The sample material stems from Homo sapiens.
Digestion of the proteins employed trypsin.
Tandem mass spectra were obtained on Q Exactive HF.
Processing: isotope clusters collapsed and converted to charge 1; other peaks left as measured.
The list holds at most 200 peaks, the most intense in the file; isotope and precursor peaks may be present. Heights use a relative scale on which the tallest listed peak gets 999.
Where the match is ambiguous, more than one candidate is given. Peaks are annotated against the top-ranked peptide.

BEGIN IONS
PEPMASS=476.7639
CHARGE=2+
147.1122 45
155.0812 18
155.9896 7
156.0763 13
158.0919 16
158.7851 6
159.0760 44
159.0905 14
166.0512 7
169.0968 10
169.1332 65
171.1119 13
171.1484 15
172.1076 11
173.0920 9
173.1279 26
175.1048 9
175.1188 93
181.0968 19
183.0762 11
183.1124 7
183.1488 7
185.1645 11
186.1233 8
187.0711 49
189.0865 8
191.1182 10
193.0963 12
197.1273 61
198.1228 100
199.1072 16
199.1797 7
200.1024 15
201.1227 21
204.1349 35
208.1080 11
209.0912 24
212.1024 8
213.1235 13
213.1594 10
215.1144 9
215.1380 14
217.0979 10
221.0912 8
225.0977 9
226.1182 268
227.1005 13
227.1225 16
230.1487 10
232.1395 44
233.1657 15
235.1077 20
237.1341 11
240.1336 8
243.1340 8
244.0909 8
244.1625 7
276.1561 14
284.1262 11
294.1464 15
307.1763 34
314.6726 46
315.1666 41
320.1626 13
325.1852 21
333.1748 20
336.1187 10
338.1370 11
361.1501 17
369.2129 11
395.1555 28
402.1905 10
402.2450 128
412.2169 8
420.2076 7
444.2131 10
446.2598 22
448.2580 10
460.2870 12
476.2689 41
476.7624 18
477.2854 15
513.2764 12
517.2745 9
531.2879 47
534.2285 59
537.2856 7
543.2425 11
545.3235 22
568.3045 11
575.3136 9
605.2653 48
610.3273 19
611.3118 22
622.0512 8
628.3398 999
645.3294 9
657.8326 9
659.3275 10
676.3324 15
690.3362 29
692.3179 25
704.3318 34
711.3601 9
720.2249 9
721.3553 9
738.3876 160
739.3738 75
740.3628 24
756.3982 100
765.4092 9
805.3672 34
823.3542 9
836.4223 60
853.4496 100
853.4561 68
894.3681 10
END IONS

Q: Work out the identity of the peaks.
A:
628.3398 → y6
226.1182 → internal PQ
738.3876 → y7-H2O
402.2450 → y4
756.3982 → y7
853.4496 → y8
198.1228 → internal PQ-CO
175.1188 → y1
739.3738 → y7-NH3
169.1332 → a2
197.1273 → b2
836.4223 → y8-NH3
187.0711 → internal EG
531.2879 → y5
314.6726 → y6²⁺
232.1395 → y2
159.0760 → internal EG-CO
307.1763 → b3-H2O
209.0912 → internal PE-H2O
611.3118 → y6-NH3
325.1852 → b3
610.3273 → y6-H2O
476.7624 → precursor²⁺
199.1072 → internal PE-CO
158.0919 → y1-NH3
227.1225 → internal PQ+i
171.1119 → internal GL
227.1005 → internal PE
513.2764 → y5-H2O
215.1144 → y2-NH3

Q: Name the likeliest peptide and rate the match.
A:
1. VPQPEGLGR: 99%

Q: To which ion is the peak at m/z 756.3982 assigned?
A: The identity of the m/z 756.3982 peak is y7: the last 7 residues (QPEGLGR), charge 1+.

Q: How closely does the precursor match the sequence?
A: Computed m/z 476.7642, giving -0.6 ppm error.